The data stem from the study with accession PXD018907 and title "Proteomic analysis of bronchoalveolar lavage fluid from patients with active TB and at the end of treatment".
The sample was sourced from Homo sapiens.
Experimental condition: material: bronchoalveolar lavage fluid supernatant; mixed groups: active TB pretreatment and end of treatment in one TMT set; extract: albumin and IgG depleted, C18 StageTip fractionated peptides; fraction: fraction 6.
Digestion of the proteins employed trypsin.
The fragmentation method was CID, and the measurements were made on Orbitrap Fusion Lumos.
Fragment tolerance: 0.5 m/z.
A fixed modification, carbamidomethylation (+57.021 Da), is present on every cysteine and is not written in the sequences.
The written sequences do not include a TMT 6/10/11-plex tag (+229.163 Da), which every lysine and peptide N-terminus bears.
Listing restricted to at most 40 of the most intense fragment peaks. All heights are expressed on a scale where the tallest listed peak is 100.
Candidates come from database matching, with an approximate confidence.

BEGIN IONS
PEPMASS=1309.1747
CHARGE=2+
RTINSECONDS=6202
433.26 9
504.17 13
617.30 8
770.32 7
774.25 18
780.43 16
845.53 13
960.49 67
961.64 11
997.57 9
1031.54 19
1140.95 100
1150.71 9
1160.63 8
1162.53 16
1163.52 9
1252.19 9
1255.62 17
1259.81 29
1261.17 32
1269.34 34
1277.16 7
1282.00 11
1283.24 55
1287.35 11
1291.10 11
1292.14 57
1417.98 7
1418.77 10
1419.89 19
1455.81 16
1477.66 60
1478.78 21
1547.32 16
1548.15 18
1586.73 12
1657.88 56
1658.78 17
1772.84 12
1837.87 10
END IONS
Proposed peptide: IMNGEADAMSLDGGFVYIAGK (prob. 0.99)
Modified residues: only the fixed ones
Chemical formula: C110[13C]8H187N25[15N]2O35S2
Theoretical neutral mass: 2616.3333 Da
Cleavages seen: 10 of 20
Protein's organism: Homo sapiens
Assignments: {"y2": 433.26, "y3": 504.17, "b5": 774.25, "y5": 780.43, "b6": 845.53, "b7": 960.49, "b7 13C": 961.64, "b8": 1031.54, "b9": 1162.53, "b9 13C": 1163.52, "y10": 1255.62, "y12": 1455.81, "b12": 1477.66, "b12 13C": 1478.78, "y13": 1586.73, "y14": 1657.88, "y14 13C": 1658.78, "y15": 1772.84, "b16": 1837.87}